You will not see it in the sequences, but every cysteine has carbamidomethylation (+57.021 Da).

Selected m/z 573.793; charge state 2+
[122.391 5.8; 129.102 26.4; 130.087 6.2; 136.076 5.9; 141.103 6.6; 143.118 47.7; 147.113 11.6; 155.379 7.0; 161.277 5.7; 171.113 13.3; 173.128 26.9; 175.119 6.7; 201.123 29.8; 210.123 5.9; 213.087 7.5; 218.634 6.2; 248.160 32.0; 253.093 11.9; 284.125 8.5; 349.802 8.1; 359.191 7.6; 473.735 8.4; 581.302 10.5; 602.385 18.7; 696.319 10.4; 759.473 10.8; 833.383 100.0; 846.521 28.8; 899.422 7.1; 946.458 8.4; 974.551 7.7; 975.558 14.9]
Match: SLIHDFGETK
P(correct): 0.99
Not ruled out: none
Share of listed intensity explained: 58%
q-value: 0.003
Precursor neutral mass: 1145.571 Da
Order not shown by the fragments: S1-L2, F6-E8
Peak identities:
[122.391 5.8 ?; 129.102 26.4 y1-H2O; 130.087 6.2 y1-NH3; 136.076 5.9 ?; 141.103 6.6 ?; 143.118 47.7 ?; 147.113 11.6 y1; 155.379 7.0 ?; 161.277 5.7 ?; 171.113 13.3 ?; 173.128 26.9 a2; 175.119 6.7 ?; 201.123 29.8 b2; 210.123 5.9 ?; 213.087 7.5 ?; 218.634 6.2 ?; 248.160 32.0 y2; 253.093 11.9 internal HD; 284.125 8.5 ?; 349.802 8.1 ?; 359.191 7.6 y3-H2O; 473.735 8.4 y8(2+); 581.302 10.5 y5; 602.385 18.7 ?; 696.319 10.4 y6; 759.473 10.8 ?; 833.383 100.0 y7; 846.521 28.8 ?; 899.422 7.1 b8; 946.458 8.4 y8; 974.551 7.7 ?; 975.558 14.9 ?]

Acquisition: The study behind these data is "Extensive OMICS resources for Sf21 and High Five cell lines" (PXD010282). The study covers Spodoptera frugiperda and Trichoplusia ni. Conditions of this sample: strain: High Five; material: cells; extract: tryptic peptides, high pH reversed-phase prefractionated; method: MaxQuant Andromeda peak list, HCD FTMS. The sample was digested using trypsin. Note that fragments of known charge are reported as if singly charged.